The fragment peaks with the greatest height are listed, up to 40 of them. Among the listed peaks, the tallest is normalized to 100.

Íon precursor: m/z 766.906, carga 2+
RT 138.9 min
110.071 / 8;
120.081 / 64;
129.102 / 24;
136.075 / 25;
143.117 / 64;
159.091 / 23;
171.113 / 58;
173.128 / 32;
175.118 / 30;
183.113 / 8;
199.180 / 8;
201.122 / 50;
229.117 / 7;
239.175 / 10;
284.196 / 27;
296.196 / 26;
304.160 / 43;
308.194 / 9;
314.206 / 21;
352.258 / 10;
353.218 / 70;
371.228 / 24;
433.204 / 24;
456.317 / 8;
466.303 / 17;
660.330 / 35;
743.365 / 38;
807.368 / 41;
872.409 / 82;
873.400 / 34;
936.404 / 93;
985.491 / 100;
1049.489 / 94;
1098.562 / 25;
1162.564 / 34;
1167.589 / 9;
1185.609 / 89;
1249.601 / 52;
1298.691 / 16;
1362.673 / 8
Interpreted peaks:
143.117 → a2
171.113 → b2
173.128 → int(LS-CO)
175.118 → y1
183.113 → int(LS-H2O)
201.122 → int(LS)
284.196 → b3
296.196 → int(ILS-H2O)
304.160 → y2
314.206 → int(ILS)
353.218 → b4-H2O
371.228 → b4
433.204 → y3
466.303 → b5-H2O
660.330 → y5
743.365 → y6-CH4SO
807.368 → y6
872.409 → y7-CH4SO
936.404 → y7
985.491 → y8-CH4SO
1049.489 → y8
1162.564 → y9
1185.609 → y10-CH4SO
1249.601 → y10
1298.691 → y11-CH4SO
1362.673 → y11
Interpretation: GILSLLEM(+15.99)NLEER
Confidence: confident, 99%
Explained intensity: 82%
Bonds covered: 10 of 12
Precursor neutral mass: 1531.797 Da

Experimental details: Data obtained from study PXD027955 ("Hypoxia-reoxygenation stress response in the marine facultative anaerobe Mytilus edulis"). The specimen is from Mytilus edulis. Proteolysis was carried out with trypsin. Instrument of acquisition: Q Exactive.